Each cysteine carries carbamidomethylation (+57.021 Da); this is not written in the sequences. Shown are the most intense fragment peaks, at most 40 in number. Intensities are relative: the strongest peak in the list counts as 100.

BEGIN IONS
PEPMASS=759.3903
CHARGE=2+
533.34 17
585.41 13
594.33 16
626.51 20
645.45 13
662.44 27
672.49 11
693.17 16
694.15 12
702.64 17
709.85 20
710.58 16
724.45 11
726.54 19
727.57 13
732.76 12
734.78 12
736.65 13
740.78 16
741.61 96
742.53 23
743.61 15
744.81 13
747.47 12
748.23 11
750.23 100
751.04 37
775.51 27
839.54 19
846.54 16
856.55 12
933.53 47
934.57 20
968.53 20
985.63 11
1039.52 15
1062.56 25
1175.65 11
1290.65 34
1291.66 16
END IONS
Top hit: VKDLESALEETQR
Posterior probability: 0.99
Competing matches: none found
PTMs: none; Molecular formula: C63H108N18O25; Matched intensity: 51%; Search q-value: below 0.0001; Organism: Magallana gigas; Precursor neutral mass: 1516.766 Da; Residues the ladder does not order: V1-K2, E10-R13
Fragment ions: 750.23 [p-H2O++], 933.53 [y8], 1290.65 [y11], 775.51 [y6], 662.44 [y5], 1062.56 [y9], 934.57 [y8 M+1], 968.53 [b9-NH3], 726.54 [b7-NH3], 839.54 [b8-NH3], 533.34 [y4], 1291.66 [y11 M+1], 846.54 [y7], 585.41 [b5], 856.55 [b8], 672.49 [b6], 1175.65 [y10], 985.63 [b9]

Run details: Taxon: Magallana gigas. The protease here was trypsin. Low-resolution MS/MS; allow 0.5 m/z on fragment masses.